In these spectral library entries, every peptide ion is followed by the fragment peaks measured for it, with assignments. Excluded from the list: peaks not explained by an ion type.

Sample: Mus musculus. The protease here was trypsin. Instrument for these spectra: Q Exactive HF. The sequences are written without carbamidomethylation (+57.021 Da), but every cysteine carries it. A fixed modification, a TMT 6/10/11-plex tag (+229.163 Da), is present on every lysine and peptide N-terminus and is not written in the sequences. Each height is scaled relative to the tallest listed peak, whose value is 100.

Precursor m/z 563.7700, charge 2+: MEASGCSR
mz:112.087 | int:21 | annotation:Imm-R-NH3
mz:133.043 | int:21 | annotation:Imm-C(cam)
mz:145.061 | int:3 | annotation:int. SG
mz:157.109 | int:3 | annotation:y1-H2O
mz:158.093 | int:35 | annotation:y1-NH3
mz:175.119 | int:52 | annotation:y1
mz:230.170 | int:100 | annotation:cleaved tag
mz:245.125 | int:15 | annotation:y2-NH3
mz:262.151 | int:8 | annotation:y2
mz:305.092 | int:7 | annotation:int. SGC
mz:333.216 | int:15 | annotation:a1
mz:361.211 | int:21 | annotation:b1
mz:405.155 | int:9 | annotation:y3-NH3
mz:462.176 | int:5 | annotation:y4-NH3
mz:462.258 | int:11 | annotation:a2
mz:479.203 | int:7 | annotation:y4
mz:490.254 | int:38 | annotation:b2
mz:533.299 | int:8 | annotation:a3
mz:549.208 | int:9 | annotation:y5-NH3
mz:554.758 | int:4 | annotation:prec-H2O²⁺
mz:561.292 | int:29 | annotation:b3
mz:566.237 | int:10 | annotation:y5
mz:620.248 | int:5 | annotation:y6-NH3
mz:620.328 | int:7 | annotation:a4
mz:630.315 | int:8 | annotation:b4-H2O
mz:637.273 | int:32 | annotation:y6
mz:648.325 | int:22 | annotation:b4
mz:677.353 | int:3 | annotation:a5
mz:687.339 | int:5 | annotation:b5-H2O
mz:705.345 | int:29 | annotation:b5
mz:748.305 | int:7 | annotation:y7-H2O
mz:766.316 | int:19 | annotation:y7
mz:837.381 | int:18 | annotation:a6
mz:865.372 | int:9 | annotation:b6
Estimated confidence: highly likely, 90%

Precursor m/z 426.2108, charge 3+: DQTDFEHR
mz:102.056 | int:10 | annotation:Imm-E
mz:110.072 | int:56 | annotation:Imm-H
mz:112.087 | int:8 | annotation:Imm-R-NH3
mz:120.081 | int:100 | annotation:Imm-F
mz:156.593 | int:12 | annotation:y2²⁺
mz:157.109 | int:4 | annotation:y1-H2O
mz:158.093 | int:13 | annotation:y1-NH3
mz:175.119 | int:70 | annotation:y1
mz:212.109 | int:6 | annotation:y3-H2O²⁺
mz:230.170 | int:27 | annotation:cleaved tag
mz:249.099 | int:17 | annotation:int. EH-H2O
mz:267.109 | int:9 | annotation:int. EH
mz:294.168 | int:8 | annotation:y2-H2O
mz:295.151 | int:13 | annotation:y2-NH3
mz:312.178 | int:65 | annotation:y2
mz:345.197 | int:80 | annotation:b1
mz:423.210 | int:13 | annotation:y3-H2O
mz:441.221 | int:22 | annotation:y3
mz:445.262 | int:22 | annotation:a2
mz:473.256 | int:40 | annotation:b2
mz:546.310 | int:7 | annotation:a3
mz:556.293 | int:10 | annotation:b3-H2O
mz:574.304 | int:9 | annotation:b3
mz:588.290 | int:27 | annotation:y4
mz:671.319 | int:4 | annotation:b4-H2O
mz:672.305 | int:6 | annotation:b4-NH3
mz:689.332 | int:34 | annotation:b4
mz:703.317 | int:10 | annotation:y5
Estimated confidence: almost certain, 99%

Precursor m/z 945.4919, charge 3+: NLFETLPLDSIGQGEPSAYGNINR
mz:102.055 | int:4 | annotation:Imm-E
mz:120.081 | int:11 | annotation:Imm-F
mz:136.076 | int:8 | annotation:Imm-Y
mz:157.098 | int:5 | annotation:int. PS-CO
mz:158.093 | int:5 | annotation:y1-NH3
mz:167.082 | int:9 | annotation:int. PS-H2O
mz:175.119 | int:19 | annotation:y1
mz:183.149 | int:30 | annotation:int. LP-CO
mz:185.092 | int:6 | annotation:int. PS
mz:186.088 | int:17 | annotation:int. GQ
mz:203.066 | int:5 | annotation:int. DS
mz:211.144 | int:21 | annotation:int. LP
mz:230.170 | int:20 | annotation:cleaved tag
mz:238.119 | int:10 | annotation:int. PSA-H2O
mz:243.109 | int:10 | annotation:int. GQG
mz:256.130 | int:9 | annotation:int. PSA
mz:272.136 | int:11 | annotation:y2-NH3
mz:289.162 | int:9 | annotation:y2
mz:326.171 | int:44 | annotation:int. PLD
mz:335.135 | int:6 | annotation:int. YGN
mz:344.213 | int:26 | annotation:b1
mz:402.247 | int:5 | annotation:y3
mz:413.204 | int:20 | annotation:int. PLDS
mz:429.302 | int:10 | annotation:a2
mz:457.298 | int:37 | annotation:b2
mz:499.262 | int:5 | annotation:y4-NH3
mz:516.288 | int:5 | annotation:y4
mz:573.311 | int:22 | annotation:y5
mz:576.372 | int:5 | annotation:a3
mz:590.257 | int:6 | annotation:int. PSAYGN
mz:604.367 | int:31 | annotation:b3
mz:705.415 | int:10 | annotation:a4
mz:733.409 | int:61 | annotation:b4
mz:736.375 | int:18 | annotation:y6
mz:806.463 | int:11 | annotation:a5
mz:816.447 | int:45 | annotation:b5-H2O
mz:834.458 | int:98 | annotation:b5
mz:894.445 | int:17 | annotation:y8
mz:919.547 | int:18 | annotation:a6
mz:929.532 | int:31 | annotation:b6-H2O
mz:947.542 | int:66 | annotation:b6
mz:973.489 | int:5 | annotation:y9-H2O
mz:974.474 | int:11 | annotation:y9-NH3
mz:991.497 | int:100 | annotation:y9
mz:1120.539 | int:6 | annotation:y10
mz:1177.562 | int:23 | annotation:y11
mz:1272.707 | int:7 | annotation:b9
mz:1305.616 | int:5 | annotation:y12
mz:1341.731 | int:4 | annotation:b10-H2O
mz:1362.641 | int:24 | annotation:y13
Estimated confidence: almost certain, 99%

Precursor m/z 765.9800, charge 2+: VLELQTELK
mz:101.071 | int:3 | annotation:Imm-Q
mz:102.056 | int:5 | annotation:Imm-E
mz:230.171 | int:100 | annotation:cleaved tag
mz:301.244 | int:20 | annotation:a1
mz:329.239 | int:27 | annotation:b1
mz:376.276 | int:34 | annotation:y1
mz:442.324 | int:13 | annotation:b2
mz:489.361 | int:12 | annotation:y2
mz:543.371 | int:6 | annotation:a3
mz:571.366 | int:27 | annotation:b3
mz:618.404 | int:6 | annotation:y3
mz:684.452 | int:9 | annotation:b4
mz:719.452 | int:10 | annotation:y4
mz:812.510 | int:8 | annotation:b5
mz:830.488 | int:2 | annotation:y5-NH3
mz:847.510 | int:5 | annotation:y5
mz:913.562 | int:4 | annotation:b6
mz:960.597 | int:6 | annotation:y6
mz:1042.599 | int:6 | annotation:b7
mz:1089.637 | int:3 | annotation:y7
mz:1202.722 | int:4 | annotation:y8
Estimated confidence: almost certain, 99%

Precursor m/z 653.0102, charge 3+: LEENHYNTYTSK
mz:102.056 | int:2 | annotation:Imm-E
mz:110.072 | int:100 | annotation:Imm-H
mz:136.076 | int:31 | annotation:Imm-Y
mz:216.098 | int:2 | annotation:int. NT
mz:230.171 | int:43 | annotation:cleaved tag
mz:278.114 | int:3 | annotation:int. YN
mz:315.259 | int:4 | annotation:a1
mz:343.255 | int:8 | annotation:b1
mz:376.276 | int:19 | annotation:y1
mz:418.212 | int:4 | annotation:b5-NH3²⁺
mz:426.725 | int:14 | annotation:b5²⁺
mz:444.303 | int:2 | annotation:a2
mz:463.308 | int:20 | annotation:y2
mz:472.297 | int:12 | annotation:b2
mz:564.357 | int:21 | annotation:y3
mz:565.281 | int:3 | annotation:b7²⁺
mz:573.350 | int:5 | annotation:a3
mz:601.341 | int:24 | annotation:b3
mz:687.389 | int:14 | annotation:a4
mz:715.384 | int:66 | annotation:b4
mz:727.421 | int:11 | annotation:y4
mz:824.449 | int:7 | annotation:a5
mz:828.469 | int:6 | annotation:y5
mz:835.416 | int:4 | annotation:b5-NH3
mz:852.443 | int:9 | annotation:b5
mz:925.490 | int:3 | annotation:y6-NH3
mz:942.513 | int:6 | annotation:y6
Estimated confidence: almost certain, 99%